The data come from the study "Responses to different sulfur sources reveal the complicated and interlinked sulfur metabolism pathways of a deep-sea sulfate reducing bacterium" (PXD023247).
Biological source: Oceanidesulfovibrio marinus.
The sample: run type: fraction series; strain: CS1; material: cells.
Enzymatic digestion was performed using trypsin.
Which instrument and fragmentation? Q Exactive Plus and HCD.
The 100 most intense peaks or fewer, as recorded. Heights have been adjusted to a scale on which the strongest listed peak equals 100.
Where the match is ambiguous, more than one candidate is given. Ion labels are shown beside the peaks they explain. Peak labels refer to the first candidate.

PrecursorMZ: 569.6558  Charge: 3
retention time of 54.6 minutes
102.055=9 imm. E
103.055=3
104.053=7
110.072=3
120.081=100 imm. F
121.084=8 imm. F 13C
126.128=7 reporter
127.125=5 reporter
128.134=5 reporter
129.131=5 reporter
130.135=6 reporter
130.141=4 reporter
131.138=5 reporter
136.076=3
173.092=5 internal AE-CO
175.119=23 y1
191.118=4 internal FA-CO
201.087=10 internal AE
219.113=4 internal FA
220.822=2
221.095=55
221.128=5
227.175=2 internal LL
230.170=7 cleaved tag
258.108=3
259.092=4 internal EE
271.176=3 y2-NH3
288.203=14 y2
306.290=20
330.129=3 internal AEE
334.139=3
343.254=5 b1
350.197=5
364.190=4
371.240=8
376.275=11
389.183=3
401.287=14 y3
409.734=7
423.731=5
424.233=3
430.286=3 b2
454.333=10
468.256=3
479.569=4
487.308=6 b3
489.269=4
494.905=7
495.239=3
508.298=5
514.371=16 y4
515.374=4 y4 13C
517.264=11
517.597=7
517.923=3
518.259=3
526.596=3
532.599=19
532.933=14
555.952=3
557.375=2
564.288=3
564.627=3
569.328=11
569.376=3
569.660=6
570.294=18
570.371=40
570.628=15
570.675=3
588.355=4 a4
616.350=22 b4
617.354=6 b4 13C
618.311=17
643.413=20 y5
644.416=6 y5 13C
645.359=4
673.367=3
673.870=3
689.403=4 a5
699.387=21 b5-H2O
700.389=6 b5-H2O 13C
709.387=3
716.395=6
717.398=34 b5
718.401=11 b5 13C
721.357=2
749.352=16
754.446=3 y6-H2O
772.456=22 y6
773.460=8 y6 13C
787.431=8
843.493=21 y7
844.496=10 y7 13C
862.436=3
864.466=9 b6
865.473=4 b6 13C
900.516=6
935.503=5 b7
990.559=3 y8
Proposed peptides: {"[TMT6plex]-ISGETFAEELLLR": 0.99}
Molecular formula: C74[13C]4H128N17[15N]O24; Explained intensity: 54%; Precursor neutral mass: 1705.946 Da